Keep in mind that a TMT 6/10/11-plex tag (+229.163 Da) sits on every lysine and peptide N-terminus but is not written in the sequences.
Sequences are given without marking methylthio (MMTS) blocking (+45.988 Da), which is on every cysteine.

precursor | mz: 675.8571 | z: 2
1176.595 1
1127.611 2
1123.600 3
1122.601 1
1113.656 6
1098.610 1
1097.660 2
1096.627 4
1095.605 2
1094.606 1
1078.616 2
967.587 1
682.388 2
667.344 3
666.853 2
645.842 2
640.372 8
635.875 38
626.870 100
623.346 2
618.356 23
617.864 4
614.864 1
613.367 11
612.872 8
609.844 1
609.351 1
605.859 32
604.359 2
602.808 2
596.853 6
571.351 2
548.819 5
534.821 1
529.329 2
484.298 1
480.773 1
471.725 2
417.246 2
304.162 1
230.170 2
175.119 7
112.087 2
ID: GQRS[+79.9663]PVLER
Est. probability: 99%
Modifications: phosphorylation on S4; Elemental formula: C51[13C]4H97N17[15N]O19P; Calculated mass: 1349.7020 Da; Precursor mass error: -1.7 ppm; Intensity explained: 48%; Bond coverage: 5 of 8; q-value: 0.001; Taxon: Mus musculus; Measured neutral mass: 1349.700 Da; Termini: one end was not made by the enzyme
Annotation:
y(1) +R 175.12
y(2) +E 304.16
y(3) +L 417.25
y(5) +PV 613.37
b(3) +GQR 571.35
b(8) 1176.60
y(6)-H3PO4 682.39
b(4)-H3PO4 640.37
b(8)-H3PO4 1078.62
p-H3PO4 2+ 626.87
p-H2O 2+ 666.85
p-NH3 2+ 667.34
imm. R-NH3 112.09
cleaved tag 230.17

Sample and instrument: Sample: Mus musculus. Sample details: strain: C57BL/6J; material: quadriceps muscle; extract: TiO2 phosphopeptide enrichment (acetyl-lysine flow-through); sex: female; mixed groups: young, aged, aged + Corylin, pooled reference. Digestion of the proteins employed trypsin. Instrument of acquisition: Orbitrap Fusion Lumos.